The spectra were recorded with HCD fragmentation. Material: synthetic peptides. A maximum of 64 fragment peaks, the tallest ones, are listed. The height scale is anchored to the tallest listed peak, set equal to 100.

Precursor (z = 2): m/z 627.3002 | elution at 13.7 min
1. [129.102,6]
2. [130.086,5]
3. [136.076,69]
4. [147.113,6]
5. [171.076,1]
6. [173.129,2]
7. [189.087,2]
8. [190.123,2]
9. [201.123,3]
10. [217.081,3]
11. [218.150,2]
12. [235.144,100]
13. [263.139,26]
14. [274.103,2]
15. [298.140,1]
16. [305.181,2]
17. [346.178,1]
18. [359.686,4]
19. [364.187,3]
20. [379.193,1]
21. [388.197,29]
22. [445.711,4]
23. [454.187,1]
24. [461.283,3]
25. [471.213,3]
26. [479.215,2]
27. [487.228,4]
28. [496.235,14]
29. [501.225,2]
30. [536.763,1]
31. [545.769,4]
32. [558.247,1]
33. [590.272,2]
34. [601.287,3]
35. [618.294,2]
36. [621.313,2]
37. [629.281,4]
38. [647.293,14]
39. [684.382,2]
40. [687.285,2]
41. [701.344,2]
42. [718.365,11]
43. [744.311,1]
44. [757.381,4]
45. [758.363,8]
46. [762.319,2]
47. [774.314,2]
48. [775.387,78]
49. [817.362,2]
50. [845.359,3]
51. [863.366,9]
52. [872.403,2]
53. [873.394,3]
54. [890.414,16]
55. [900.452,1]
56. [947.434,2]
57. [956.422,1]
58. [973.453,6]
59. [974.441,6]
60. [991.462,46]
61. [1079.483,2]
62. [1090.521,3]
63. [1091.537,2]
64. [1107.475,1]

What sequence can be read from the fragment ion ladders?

The precursor, m/z 627.3002 with charge state 2+, has neutral mass 1252.586 Da.

The y series is read from the C-terminus and starts from water plus a proton (19.018):
y1 147.113: +128.095 = K
y2 218.150: +71.037 = A
y3 305.181: +87.031 = S
y4 461.283: +156.102 = R
y5 621.313: +160.030 = C(+57.02)
y6 718.365: +97.052 = P
y7 775.387: +57.022 = G
y8 890.414: +115.027 = D
y9 991.462: +101.048 = T
y10 1090.521: +99.059 = V
Intact peptide (MH+) less the final y ion: 163.07 = Y

The b ions, taken from the N-terminus, build up from a proton (1.007):
b2 263.139: +262.132 = a gap (could be V + Y, in either order)
b3 364.187: +101.048 = T
b4 479.215: +115.028 = D

Sequence matched: YVTDGPC(cam)RSAK (theoretical mass 1252.587 Da).

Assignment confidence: confident
Fragment annotation: 129.102 y1-H2O; 130.086 y1-NH3; 136.076 imm Y; 147.113 y1; 189.087 int TD-CO; 201.123 y2-NH3; 217.081 int TD; 218.150 y2; 235.144 a2; 263.139 b2; 274.103 int TDG; 305.181 y3; 346.178 b3-H2O; 359.686 y6++; 364.187 b3; 379.193 y7-H2O++; 388.197 y7++; 445.711 y8++; 461.283 y4; 471.213 int GPC(cam)R; 479.215 b4; 487.228 y9-H2O++; 496.235 y9++; 501.225 int PC(cam)RS; 536.763 y10-H2O++; 545.769 y10++; 618.294 precursor-H2O++; 621.313 y5; 701.344 y6-NH3; 718.365 y6; 757.381 y7-H2O; 758.363 y7-NH3; 775.387 y7; 872.403 y8-H2O; 873.394 y8-NH3; 890.414 y8; 973.453 y9-H2O; 974.441 y9-NH3; 991.462 y9; 1090.521 y10